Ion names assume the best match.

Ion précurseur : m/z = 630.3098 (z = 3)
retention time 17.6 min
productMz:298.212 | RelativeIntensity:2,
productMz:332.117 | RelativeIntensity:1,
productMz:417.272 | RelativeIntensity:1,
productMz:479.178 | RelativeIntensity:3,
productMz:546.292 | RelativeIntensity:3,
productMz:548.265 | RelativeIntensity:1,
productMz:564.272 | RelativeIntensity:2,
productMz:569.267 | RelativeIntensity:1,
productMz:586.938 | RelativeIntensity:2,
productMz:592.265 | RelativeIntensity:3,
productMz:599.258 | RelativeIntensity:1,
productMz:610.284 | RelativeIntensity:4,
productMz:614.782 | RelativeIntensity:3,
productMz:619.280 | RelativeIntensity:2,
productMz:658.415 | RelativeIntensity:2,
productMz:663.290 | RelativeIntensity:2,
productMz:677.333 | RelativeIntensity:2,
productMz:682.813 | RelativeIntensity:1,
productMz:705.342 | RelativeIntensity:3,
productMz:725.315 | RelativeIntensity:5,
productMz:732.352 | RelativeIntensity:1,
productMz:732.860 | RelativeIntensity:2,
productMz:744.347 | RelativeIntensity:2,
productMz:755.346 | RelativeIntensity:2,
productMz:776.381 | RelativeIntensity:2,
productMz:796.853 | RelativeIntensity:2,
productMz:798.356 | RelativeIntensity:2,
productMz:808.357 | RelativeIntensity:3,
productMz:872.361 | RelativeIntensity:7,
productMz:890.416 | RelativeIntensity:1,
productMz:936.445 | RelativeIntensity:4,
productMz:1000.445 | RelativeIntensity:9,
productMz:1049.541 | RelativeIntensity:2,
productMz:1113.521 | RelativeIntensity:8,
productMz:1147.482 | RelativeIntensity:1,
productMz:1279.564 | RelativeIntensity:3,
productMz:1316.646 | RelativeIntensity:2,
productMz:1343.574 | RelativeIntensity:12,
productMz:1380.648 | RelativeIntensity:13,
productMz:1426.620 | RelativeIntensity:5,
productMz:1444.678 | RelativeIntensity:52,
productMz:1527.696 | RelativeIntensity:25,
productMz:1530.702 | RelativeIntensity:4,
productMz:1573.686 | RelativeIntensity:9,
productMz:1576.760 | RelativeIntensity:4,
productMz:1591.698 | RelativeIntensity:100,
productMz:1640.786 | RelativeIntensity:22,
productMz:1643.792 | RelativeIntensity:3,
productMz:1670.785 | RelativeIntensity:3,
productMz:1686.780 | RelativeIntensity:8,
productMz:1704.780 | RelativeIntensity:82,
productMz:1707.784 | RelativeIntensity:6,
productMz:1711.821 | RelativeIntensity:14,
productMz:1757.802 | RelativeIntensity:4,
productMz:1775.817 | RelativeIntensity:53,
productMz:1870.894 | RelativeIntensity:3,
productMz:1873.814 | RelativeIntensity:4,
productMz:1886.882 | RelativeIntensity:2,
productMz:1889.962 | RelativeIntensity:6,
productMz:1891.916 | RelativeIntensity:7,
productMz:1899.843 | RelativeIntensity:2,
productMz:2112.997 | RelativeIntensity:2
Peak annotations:
| m/z | ion |
|---|---|
| 610.28 | y5 |
| 725.32 | y6 +D |
| 872.36 | y7 +M[Oxidation] |
| 1000.45 | y8 +K |
| 1113.52 | y9 +I |
| 614.78 | y10++ +D |
| 1343.57 | y11 +D |
| 1591.70 | y13 +FT |
| 1704.78 | y14 +I |
| 1775.82 | y15 +A |
| 298.21 | b3 +LAI |
| 776.38 | b7 |
| 592.27 | y5-H2O |
| 936.45 | y8-CH4SO |
| 548.27 | y9-H2O++ |
| 663.29 | y11-H2O++ |
| 1426.62 | y12-H2O |
| 1527.70 | y13-CH4SO |
| 1573.69 | y13-H2O |
| 1640.79 | y14-CH4SO |
| 1686.78 | y14-H2O |
| 1711.82 | y15-CH4SO |
| 1757.80 | y15-H2O |
| 479.18 | int. FTDD |
Likeliest peptide: LAIFTDDIKM[Oxidation]DSQM[Oxidation]TK, 99%
Modified residues: oxidation on M10 and oxidation on M14; Elemental formula: C80H133N19O29S2; Precursor mass error: +6.2 ppm; Bond coverage: 10 of 15; Protein: Syntaxin-1B (Stx1b, P61264); Organism: Mus musculus

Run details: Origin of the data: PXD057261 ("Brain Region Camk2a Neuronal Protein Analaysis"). Source species: Mus musculus. Sample conditions: extract: BONCAT-labelled protein enrichment (DBCO beads). enzyme=trypsin. Acquisition instrument: timsTOF Pro.